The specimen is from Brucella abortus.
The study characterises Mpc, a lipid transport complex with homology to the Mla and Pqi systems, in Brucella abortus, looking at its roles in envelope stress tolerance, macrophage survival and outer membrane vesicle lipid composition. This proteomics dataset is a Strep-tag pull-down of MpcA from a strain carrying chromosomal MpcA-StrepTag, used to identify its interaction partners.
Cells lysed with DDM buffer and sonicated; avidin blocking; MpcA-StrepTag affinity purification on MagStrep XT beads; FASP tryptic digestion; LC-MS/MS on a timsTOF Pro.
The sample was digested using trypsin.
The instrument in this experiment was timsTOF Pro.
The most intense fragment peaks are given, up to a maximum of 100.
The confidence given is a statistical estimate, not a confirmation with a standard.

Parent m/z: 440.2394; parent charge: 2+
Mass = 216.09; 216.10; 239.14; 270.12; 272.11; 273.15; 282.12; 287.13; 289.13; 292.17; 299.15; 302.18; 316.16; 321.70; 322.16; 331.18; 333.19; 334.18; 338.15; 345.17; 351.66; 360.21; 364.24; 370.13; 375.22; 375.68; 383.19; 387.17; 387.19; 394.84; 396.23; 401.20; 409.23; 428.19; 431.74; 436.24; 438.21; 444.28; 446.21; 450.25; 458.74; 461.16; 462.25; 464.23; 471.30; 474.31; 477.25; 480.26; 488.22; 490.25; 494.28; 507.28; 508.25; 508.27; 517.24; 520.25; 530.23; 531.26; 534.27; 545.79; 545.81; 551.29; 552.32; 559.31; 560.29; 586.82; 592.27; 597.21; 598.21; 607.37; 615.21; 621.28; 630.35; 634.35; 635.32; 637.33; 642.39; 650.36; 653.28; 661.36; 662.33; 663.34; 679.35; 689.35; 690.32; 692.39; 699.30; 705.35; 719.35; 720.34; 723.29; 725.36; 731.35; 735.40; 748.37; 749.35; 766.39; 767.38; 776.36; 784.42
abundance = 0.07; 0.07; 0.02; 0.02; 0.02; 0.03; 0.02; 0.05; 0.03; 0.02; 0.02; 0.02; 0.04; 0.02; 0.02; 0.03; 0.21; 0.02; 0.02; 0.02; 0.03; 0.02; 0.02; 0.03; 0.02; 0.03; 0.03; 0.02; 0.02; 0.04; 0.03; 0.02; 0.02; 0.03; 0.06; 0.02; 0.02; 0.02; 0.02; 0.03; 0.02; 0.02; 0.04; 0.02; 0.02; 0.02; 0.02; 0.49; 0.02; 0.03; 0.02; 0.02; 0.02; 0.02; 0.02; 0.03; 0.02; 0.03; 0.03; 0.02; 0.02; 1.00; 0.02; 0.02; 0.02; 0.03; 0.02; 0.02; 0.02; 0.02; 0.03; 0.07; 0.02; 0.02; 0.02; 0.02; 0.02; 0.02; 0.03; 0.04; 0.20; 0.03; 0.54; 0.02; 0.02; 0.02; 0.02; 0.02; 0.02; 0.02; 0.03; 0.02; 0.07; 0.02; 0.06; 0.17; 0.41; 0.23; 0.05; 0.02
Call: LSQAFGTR
Chance of being right: 99%
Close rivals: none in contention
Mods: none; Calculated monoisotopic mass: 878.4610 Da; Error: +3.7 ppm; Intensity explained: 59%; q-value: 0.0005; From protein: Beta-ketoacyl synthase (BruAb1_0865, Q57DQ3); Position in protein: 158-165; Organism: Brucella abortus; Measured neutral mass: 878.464 Da
Fragment annotation: SQ internal = 216.10, SQA internal = 287.13, y3-NH3 = 316.16, y6-H2O++ = 331.18, y3 = 333.19, b4-NH3 = 383.19, y4 = 480.26, y5-NH3 = 534.27, y5 = 551.29, y6-NH3 = 662.33, y6 = 679.35, b7 = 705.35, y7-H2O = 748.37, y7-NH3 = 749.35, y7 = 766.39